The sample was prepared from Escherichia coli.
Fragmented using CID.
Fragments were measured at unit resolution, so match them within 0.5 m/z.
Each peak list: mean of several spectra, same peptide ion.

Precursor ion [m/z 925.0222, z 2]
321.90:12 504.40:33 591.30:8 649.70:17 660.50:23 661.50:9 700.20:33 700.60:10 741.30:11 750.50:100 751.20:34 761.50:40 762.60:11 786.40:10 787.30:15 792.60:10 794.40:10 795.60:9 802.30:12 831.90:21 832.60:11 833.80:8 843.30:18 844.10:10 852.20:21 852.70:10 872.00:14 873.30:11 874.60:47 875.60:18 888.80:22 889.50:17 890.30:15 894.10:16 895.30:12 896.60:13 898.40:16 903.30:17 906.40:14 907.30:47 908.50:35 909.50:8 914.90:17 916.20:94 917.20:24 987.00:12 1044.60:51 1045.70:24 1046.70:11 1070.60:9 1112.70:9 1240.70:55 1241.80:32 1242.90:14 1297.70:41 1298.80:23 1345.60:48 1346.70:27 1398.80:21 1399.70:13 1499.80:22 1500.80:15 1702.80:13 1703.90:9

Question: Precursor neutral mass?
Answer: Subtract 1.00728 from the m/z and multiply the result by 2: 1848.030 Da.

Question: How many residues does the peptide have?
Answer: It contains 16 residues.

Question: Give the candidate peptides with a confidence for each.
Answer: WYTTGPVGLLTRPFIK [99%]

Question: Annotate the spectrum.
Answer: 750.50 [y14^2+] | 916.20 [p-H2O^2+] | 1240.70 [y11] | 1044.60 [y9] | 1345.60 [b12] | 874.60 [y7] | 1297.70 [y12] | 761.50 [y6] | 504.40 [y4] | 700.20 [y13^2+] | 1241.80 [y11 isotope] | 1346.70 [b12 isotope] | 1045.70 [y9 isotope] | 1298.80 [y12 isotope] | 660.50 [y5] | 1499.80 [y14] | 1398.80 [y13] | 831.90 [y15^2+] | 875.60 [y7 isotope] | 649.70 [y12^2+] | 787.30 [b7-H2O] | 1500.80 [y14 isotope] | 1399.70 [y13 isotope] | 1702.80 [b15] | 762.60 [y6 isotope] | 1070.60 [b10-H2O] | 661.50 [y5 isotope] | 1703.90 [b15 isotope] | 591.30 [b5-H2O]

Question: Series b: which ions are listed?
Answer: b12 and b15.

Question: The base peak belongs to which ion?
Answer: What appears at m/z 750.50 is y14^2+, namely the last 14 residues (TTGPVGLLTRPFIK), charge 2+.

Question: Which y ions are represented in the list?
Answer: y4, y5, y6, y7, y9, y11, y12, y13, y14 and y15.

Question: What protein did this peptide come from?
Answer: Glycine betaine/proline betaine transport system permease protein ProW (proW, P14176), residues 339 to 354.